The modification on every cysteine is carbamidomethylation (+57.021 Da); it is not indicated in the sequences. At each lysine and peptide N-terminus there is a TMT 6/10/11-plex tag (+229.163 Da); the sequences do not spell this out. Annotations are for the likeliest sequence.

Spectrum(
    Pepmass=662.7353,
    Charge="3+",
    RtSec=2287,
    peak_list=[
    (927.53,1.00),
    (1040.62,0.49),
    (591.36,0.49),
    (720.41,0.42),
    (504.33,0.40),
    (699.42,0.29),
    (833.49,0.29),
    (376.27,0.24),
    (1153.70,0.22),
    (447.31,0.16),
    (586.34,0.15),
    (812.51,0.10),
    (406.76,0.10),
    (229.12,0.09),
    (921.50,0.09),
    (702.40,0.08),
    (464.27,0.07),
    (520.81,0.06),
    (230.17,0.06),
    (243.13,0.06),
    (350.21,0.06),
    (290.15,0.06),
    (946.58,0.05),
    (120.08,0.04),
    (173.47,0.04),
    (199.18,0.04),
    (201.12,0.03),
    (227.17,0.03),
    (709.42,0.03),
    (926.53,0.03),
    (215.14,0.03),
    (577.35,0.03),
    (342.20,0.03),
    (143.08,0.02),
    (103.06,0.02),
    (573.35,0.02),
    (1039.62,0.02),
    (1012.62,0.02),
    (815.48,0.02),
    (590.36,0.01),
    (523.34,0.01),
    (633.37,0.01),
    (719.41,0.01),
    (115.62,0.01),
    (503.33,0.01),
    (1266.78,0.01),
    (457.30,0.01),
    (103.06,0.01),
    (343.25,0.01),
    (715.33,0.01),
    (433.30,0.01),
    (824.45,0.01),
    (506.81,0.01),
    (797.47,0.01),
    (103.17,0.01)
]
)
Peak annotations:
376.27	y1+
447.31	y2+
504.33	y3+
591.36	y4+
720.41	y5+
833.49	y6+
946.58	y7+
343.25	b1+
457.30	b2+
586.34	b3+
699.42	b4+
812.51	b5+
927.53	b6+
1040.62	b7+
1153.70	b8+
1266.78	b9+
573.35	y4-H2O+
702.40	y5-H2O+
815.48	y6-H2O+
1012.62	a7+
199.18	int(LI-CO)
201.12	int(ID-CO)
215.14	int(EL-CO)
227.17	int(LI)
229.12	int(ID)
243.13	int(EL)
342.20	int(LID)
230.17	cleaved tag
Potential peptides: {"LNELIDIIIESGAK": "99%"}
Molecular formula: C84[13C]8H158N18[15N]2O27; Theoretical neutral mass: 1985.1814 Da; Error: +1.3 ppm; Explained intensity: 85%; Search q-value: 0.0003; From protein: 2-nitropropane dioxygenase-like protein (CTHT_0038630, G0S8M6); Precursor neutral mass: 1985.184 Da; Residues whose order the peaks leave open: none

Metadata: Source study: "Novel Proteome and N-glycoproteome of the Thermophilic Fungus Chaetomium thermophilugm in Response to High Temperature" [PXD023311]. This sample is of Thermochaetoides thermophila origin. Sample conditions: strain: CGMCC 3.17990; material: mycelium; medium: CCM medium; time: 3 days growth; temperature: 30, 50 and 55 °C mixed in one TMT set; fraction: 13. For digestion, trypsin was used. MS/MS on Q Exactive Plus, fragmentation by HCD.